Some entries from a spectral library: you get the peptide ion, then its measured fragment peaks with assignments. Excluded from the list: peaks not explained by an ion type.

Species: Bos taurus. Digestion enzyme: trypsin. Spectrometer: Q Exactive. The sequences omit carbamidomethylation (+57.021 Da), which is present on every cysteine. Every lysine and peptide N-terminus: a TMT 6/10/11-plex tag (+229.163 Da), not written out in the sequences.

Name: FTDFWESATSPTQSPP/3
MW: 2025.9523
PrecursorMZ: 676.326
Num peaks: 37
101.07 8 imm. Q
102.05 15 imm. E
116.07 19 y1
120.08 89 imm. F
157.10 9 internal SP-CO
159.08 4 internal SA
159.09 67 imm. W
161.09 5 internal TS-CO
171.08 13 internal TS-H2O
171.11 4 internal PT-CO
181.10 5 internal PT-H2O
185.09 11 internal SP
189.09 8 internal TS
198.09 5 internal QS-H2O
199.07 12 internal TD-H2O
199.11 6 internal PT
213.12 100 y2
216.10 6 internal QS
217.08 3 internal TD
230.17 20 tag ion
288.13 3 internal WE-CO
300.16 5 y3
309.16 6 internal PTQ-H2O
316.13 2 internal WE
317.14 3 internal TQS
327.17 8 internal PTQ
377.24 5 b1
414.20 11 internal SPTQ
478.29 3 b2
593.31 40 b3
712.39 3 a4
740.38 47 b4
898.46 6 a5
926.46 19 b5
1055.50 12 b6
1124.52 4 b7-H2O
1142.53 5 b7
Match confidence: near certain, 99%

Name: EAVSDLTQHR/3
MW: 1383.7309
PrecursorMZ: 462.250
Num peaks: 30
101.07 6 imm. Q
110.07 100 imm. H
112.09 7 imm. R-NH3
156.59 3 y2^2
158.09 5 y1-NH3
175.12 40 y1
212.11 6 y3-NH3^2
230.17 50 tag ion
271.15 8 y4^2
295.15 10 y2-NH3
312.18 18 y2
327.69 5 y5^2
331.22 6 a1
359.21 31 b1
367.17 4 internal TQH
402.25 11 a2
423.21 6 y3-NH3
430.25 73 b2
440.24 29 y3
501.32 7 a3
524.26 7 y4-NH3
529.32 29 b3
541.28 52 y4
598.34 9 b4-H2O
616.35 12 b4
654.37 13 y5
713.37 4 b5-H2O
731.38 62 b5
844.46 5 b6
856.43 9 y7
Match confidence: near certain, 99%